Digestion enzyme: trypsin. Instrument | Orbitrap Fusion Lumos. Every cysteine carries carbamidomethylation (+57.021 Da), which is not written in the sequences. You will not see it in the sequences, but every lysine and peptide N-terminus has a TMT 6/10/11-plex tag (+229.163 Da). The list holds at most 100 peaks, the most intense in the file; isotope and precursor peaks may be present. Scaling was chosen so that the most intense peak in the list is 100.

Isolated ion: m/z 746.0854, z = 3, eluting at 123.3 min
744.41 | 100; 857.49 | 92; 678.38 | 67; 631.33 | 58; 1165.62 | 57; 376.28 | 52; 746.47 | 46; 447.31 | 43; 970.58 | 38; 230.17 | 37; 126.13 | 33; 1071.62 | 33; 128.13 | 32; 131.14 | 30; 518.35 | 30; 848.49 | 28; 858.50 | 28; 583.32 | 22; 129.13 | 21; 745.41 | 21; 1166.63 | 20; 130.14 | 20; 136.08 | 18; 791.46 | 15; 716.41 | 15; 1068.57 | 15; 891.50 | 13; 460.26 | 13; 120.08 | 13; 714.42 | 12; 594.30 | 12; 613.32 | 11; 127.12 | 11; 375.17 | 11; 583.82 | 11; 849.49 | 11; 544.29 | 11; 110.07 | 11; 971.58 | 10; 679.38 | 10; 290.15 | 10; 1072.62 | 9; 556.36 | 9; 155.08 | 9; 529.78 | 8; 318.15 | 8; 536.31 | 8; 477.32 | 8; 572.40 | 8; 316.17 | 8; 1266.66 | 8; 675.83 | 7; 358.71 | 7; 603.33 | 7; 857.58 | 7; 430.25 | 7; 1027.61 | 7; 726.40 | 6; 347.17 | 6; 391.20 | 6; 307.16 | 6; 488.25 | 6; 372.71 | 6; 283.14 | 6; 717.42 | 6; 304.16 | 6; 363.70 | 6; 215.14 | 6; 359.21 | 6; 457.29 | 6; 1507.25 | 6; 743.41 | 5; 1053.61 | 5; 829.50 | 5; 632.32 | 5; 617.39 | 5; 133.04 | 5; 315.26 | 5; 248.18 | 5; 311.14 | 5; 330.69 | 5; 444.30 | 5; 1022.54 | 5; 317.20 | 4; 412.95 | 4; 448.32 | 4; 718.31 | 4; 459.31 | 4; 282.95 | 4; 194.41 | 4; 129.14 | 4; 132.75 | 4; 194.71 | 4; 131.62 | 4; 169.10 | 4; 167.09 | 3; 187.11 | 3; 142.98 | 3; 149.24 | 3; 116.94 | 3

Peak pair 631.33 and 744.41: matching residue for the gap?
The spacing of 113.08 matches leucine or isoleucine (L/I), whose residue mass is 113.08.

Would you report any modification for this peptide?
No, none.

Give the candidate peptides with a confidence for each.
1. EANSIIITPGYGLCAAK - 99%

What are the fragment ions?
mz,ion
126.13,reporter ion
127.12,reporter ion
128.13,reporter ion
129.13,reporter ion
129.14,reporter ion
130.14,reporter ion
131.14,reporter ion
133.04,Imm-C(cam)
136.08,Imm-Y
155.08,PG internal
215.14,IT internal
230.17,cleaved tag
318.15,PGY internal
375.17,PGYG internal
376.28,y(1)
391.20,GYGL internal
430.25,b(2)
447.31,y(2)
448.32,y(2) isotope
488.25,PGYGL internal
518.35,y(3)
544.29,b(3)
583.32,y(9)²⁺
583.82,y(9)²⁺ isotope
603.33,a(4)
613.32,b(4)-H2O
631.33,b(4)
632.32,b(4) isotope
678.38,y(4)
679.38,y(4) isotope
716.41,a(5)
726.40,b(5)-H2O
744.41,b(5)
745.41,b(5) isotope
791.46,y(5)
829.50,a(6)
848.49,y(6)
849.49,y(6) isotope
857.49,b(6)
858.50,b(6) isotope
970.58,b(7)
971.58,b(7) isotope
1053.61,b(8)-H2O
1068.57,y(8)
1071.62,b(8)
1072.62,b(8) isotope
1165.62,y(9)
1166.63,y(9) isotope
1266.66,y(10)

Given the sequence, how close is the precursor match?
The computed m/z is 746.0852; the error is therefore +0.2 ppm.

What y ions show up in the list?
y1, y2, y3, y4, y5, y6, y8, y9 and y10.